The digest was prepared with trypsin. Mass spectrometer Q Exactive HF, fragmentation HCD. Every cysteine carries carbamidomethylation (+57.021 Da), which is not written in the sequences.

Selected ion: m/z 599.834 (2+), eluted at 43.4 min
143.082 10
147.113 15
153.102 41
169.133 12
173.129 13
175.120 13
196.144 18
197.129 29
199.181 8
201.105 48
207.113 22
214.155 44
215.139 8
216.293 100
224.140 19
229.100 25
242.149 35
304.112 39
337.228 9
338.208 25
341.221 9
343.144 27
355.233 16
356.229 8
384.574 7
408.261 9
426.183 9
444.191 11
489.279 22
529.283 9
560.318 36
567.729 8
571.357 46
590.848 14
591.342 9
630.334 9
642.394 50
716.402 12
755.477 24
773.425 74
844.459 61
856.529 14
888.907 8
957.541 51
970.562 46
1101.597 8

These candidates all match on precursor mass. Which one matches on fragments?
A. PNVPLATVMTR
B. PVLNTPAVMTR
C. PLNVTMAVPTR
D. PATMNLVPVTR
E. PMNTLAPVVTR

Candidate E. b and y ions with a match: 2 for A, 3 for B, 2 for C, 3 for D and 9 for E.

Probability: 99%
Labelled peaks:
| m/z | ion |
|---|---|
| 175.120 | y1 |
| 201.105 | a2 |
| 229.100 | b2 |
| 343.144 | b3 |
| 426.183 | b4-H2O |
| 444.191 | b4 |
| 571.357 | y5 |
| 642.394 | y6 |
| 755.477 | y7 |
| 856.529 | y8 |
| 970.562 | y9 |